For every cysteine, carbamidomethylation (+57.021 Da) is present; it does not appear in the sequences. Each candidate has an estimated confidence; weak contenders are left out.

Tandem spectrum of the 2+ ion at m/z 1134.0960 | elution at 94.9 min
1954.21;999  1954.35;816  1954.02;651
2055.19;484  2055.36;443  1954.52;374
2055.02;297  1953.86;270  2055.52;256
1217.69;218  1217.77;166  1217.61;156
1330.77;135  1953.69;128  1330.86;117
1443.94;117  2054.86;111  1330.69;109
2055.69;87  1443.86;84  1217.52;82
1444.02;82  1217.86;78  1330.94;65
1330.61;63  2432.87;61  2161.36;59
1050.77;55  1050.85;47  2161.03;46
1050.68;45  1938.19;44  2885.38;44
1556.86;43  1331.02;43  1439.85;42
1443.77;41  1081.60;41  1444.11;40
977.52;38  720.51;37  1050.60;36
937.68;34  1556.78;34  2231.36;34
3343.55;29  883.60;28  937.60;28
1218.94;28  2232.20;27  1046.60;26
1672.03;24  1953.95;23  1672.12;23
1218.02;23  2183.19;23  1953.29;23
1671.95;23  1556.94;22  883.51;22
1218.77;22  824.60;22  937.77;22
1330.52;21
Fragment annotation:
720.51	y(6)
883.60	y(7)
1046.60	y(8)
1217.69	y(10)
1330.77	y(11)
1443.94	y(12)
1556.86	y(13)
1672.03	y(14)
1954.21	y(17)
977.52	y(17) 2+
2055.19	y(18)
824.60	b(8)
937.68	b(9)
1050.77	b(10)
Proposed peptide: IVTPGQDIILGNYYLTTEEK
Confidence: fairly confident
Molecular formula: C103H163N23O34
Precursor mass error: +1.8 ppm
Matched intensity: 29%
Backbone bonds with an ion: 10 of 19
Cleavage: one end was not made by the enzyme

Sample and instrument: Organisms in this study: Mycoplasmoides genitalium G37 and Mycoplasma mycoides subsp. capri str. GM12. Experimental condition: strain: JCVI-Syn3A; material: membrane-enriched cell fraction; genotype: synthetic minimal genome; medium: SP4 medium with 3 mg/mL maltose; time: stationary phase; extract: trypsin/Lys-C digest, C18 cleanup. The digest was prepared with trypsin. The measurements were made on LTQ Orbitrap Velos Pro. Fragment masses are of low resolution, good to about 0.5 m/z.